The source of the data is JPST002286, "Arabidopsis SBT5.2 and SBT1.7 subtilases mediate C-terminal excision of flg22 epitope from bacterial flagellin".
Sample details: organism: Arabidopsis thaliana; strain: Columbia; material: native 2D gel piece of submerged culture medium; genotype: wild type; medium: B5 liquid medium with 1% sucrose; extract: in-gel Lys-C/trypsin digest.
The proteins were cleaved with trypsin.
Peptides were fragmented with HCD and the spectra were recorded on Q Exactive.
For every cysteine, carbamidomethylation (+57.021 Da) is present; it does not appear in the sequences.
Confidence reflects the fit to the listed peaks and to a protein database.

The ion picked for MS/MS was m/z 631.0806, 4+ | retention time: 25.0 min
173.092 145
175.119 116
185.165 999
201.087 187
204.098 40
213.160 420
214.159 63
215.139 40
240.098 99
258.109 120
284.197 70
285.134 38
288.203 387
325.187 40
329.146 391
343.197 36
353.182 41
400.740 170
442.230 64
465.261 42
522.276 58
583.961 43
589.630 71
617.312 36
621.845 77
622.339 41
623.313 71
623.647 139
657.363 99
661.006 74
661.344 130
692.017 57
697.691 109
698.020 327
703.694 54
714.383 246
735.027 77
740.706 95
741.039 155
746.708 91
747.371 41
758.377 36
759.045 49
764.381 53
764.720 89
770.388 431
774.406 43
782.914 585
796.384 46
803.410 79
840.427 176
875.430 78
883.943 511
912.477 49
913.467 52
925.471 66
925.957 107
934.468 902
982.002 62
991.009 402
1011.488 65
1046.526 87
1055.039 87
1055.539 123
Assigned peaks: 173.092 [AE-CO internal]; 175.119 [y1]; 185.165 [a2]; 201.087 [AE internal]; 213.160 [b2]; 215.139 [LT internal]; 240.098 [EQ-H2O internal]; 258.109 [EQ internal]; 284.197 [b3]; 288.203 [y2]; 325.187 [QLT-H2O internal]; 329.146 [AEQ internal]; 343.197 [QLT internal]; 400.740 [y6^2+]; 442.230 [AEQL internal]; 465.261 [y7^2+]; 522.276 [y13^3+]; 589.630 [y15^3+]; 621.845 [y10^2+]; 623.313 [y16^3+]; 623.647 [y16^3+ isotope]; 657.363 [y11^2+]; 661.006 [y17^3+]; 661.344 [y17^3+ isotope]; 703.694 [y18^3+]; 714.383 [y12^2+]; 746.708 [y19^3+]; 770.388 [y20^3+]; 774.406 [y13-NH3^2+]; 782.914 [y13^2+]; 803.410 [y21^3+]; 840.427 [y14^2+]; 875.430 [y15-NH3^2+]; 883.943 [y15^2+]; 925.957 [y16-NH3^2+]; 934.468 [y16^2+]; 982.002 [y17-H2O^2+]; 991.009 [y17^2+]; 1046.526 [y18-NH3^2+]; 1055.039 [y18^2+]; 1055.539 [y18^2+ isotope]
Likeliest peptide: IVAEQLTSDHNAALEEVRQELR
Certainty: 99%
Also possible: n/a
Molecular formula: C106H177N33O38
Calculated monoisotopic mass: 2520.2932 Da
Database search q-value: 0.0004
Observed mass: 2520.293 Da